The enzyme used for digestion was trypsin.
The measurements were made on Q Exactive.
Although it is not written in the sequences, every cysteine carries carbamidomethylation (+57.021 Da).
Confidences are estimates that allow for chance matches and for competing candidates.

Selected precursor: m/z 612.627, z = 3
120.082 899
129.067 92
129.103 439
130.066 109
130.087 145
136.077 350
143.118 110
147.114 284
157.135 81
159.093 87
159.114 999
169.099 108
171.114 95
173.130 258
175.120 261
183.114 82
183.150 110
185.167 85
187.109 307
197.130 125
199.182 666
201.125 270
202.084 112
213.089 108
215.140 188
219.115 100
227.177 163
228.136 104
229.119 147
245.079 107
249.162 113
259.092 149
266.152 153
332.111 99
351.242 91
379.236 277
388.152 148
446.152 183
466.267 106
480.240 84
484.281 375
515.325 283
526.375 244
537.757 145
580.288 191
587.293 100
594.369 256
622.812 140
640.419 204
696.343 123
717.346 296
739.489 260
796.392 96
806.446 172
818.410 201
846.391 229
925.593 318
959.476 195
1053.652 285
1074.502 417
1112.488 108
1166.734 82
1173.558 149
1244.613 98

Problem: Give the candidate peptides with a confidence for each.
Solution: SVEEFAVDLEHNQYR
Probability correct: 99%

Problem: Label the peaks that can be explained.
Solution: 120.082 is Imm-F, 136.077 is Imm-Y, 159.114 is a2, 169.099 is b2-H2O, 175.120 is y1, 187.109 is b2, 480.240 is y7++, 537.757 is y8++, 580.288 is y4, 587.293 is y9++, 622.812 is y10++, 696.343 is y11++, 717.346 is y5, 846.391 is y6, 959.476 is y7, 1074.502 is y8, 1244.613 is y10

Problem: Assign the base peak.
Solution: The ion at m/z 159.114 is a2, corresponding to the first 2 residues (SV), charge 1+, minus CO.

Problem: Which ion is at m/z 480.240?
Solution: What appears at m/z 480.240 is y7++, namely the last 7 residues (LEHNQYR), charge 2+.

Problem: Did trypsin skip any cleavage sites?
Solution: Zero missed sites.